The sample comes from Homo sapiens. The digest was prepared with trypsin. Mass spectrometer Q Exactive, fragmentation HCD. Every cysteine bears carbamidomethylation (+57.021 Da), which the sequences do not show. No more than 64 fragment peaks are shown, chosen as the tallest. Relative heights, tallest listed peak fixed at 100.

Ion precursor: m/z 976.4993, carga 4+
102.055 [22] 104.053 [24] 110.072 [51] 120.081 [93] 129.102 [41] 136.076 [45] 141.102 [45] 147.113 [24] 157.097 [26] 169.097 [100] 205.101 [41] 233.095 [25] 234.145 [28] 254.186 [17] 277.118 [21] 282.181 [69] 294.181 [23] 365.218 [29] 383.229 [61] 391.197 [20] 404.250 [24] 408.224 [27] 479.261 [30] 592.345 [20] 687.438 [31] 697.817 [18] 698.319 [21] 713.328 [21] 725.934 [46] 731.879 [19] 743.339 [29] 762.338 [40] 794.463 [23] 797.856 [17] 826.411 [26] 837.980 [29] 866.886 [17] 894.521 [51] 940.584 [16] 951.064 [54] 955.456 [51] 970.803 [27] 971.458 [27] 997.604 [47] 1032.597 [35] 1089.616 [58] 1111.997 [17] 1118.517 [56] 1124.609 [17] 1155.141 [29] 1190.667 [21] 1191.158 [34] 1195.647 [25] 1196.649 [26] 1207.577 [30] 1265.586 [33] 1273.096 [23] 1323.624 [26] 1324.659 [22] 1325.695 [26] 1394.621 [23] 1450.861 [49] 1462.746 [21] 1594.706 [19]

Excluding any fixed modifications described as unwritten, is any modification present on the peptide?
No, none.

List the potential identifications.
TMETLHLEYFEEAMNYLLSHPEVKGPGVGLLGISK (99%)

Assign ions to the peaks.
120.081 (imm(F)), 1089.616 (y21(2+)), 1118.517 (b9), 951.064 (y19(2+)), 110.072 (imm(H)), 894.521 (y18(2+)), 955.456 (b8), 1450.861 (y15), 997.604 (y11), 725.934 (y15(2+)), 136.076 (imm(Y)), 205.101 (a2), 129.102 (y1-H2O), 762.338 (b12(2+)), 1032.597 (y20(2+)), 1265.586 (b10), 687.438 (y7), 837.980 (y17(2+)), 1155.141 (y22(2+)), 234.145 (y2), 157.097 (internal-GV), 826.411 (b7), 233.095 (b2), 147.113 (y1), 104.053 (imm(M)), 404.250 (y4), 794.463 (y16(2+)), 1394.621 (b11), 102.055 (imm(E)), 698.319 (b11(2+) iso1), 277.118 (internal-FE), 713.328 (b6), 391.197 (internal-NYL), 1594.706 (b13), 697.817 (b11(2+)), 797.856 (b13(2+)), 940.584 (y10)

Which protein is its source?
Acyl-coenzyme A thioesterase 2, mitochondrial (ACOT2, P49753), residues 261 to 295.

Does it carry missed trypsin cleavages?
Missed sites: 1, after K24.